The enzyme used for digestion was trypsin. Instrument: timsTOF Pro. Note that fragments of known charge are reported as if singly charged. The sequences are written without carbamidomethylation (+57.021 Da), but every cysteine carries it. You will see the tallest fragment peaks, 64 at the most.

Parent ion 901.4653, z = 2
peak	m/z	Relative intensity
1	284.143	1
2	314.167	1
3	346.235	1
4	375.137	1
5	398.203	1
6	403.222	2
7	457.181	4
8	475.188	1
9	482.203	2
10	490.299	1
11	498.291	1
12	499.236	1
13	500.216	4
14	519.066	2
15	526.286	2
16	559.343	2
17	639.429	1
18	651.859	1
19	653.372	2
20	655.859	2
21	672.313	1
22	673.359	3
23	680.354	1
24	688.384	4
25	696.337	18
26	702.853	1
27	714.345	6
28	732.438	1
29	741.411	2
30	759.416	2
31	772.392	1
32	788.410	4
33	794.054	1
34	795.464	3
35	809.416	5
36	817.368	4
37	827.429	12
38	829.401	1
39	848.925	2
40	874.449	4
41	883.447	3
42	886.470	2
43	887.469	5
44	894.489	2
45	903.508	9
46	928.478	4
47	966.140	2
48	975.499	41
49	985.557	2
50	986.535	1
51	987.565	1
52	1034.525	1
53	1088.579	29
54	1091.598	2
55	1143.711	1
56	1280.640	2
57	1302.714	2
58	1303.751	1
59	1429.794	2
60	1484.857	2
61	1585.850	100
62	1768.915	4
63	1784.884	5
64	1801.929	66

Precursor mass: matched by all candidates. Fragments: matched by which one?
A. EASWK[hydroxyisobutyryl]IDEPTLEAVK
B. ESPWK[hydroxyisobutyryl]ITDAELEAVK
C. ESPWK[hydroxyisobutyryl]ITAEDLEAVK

B, ESPWK[hydroxyisobutyryl]ITDAELEAVK.

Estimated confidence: 90%
Ions assigned: 482.203 = b4-H2O; 500.216 = b4; 559.343 = y5; 651.859 = y11²⁺; 688.384 = y6; 696.337 = b5-H2O; 714.345 = b5; 741.411 = y7-H2O; 759.416 = y7; 809.416 = b6-H2O; 827.429 = b6; 874.449 = y8; 928.478 = b7; 975.499 = y9; 1088.579 = y10; 1302.714 = y11; 1585.850 = y13; 1801.929 = parent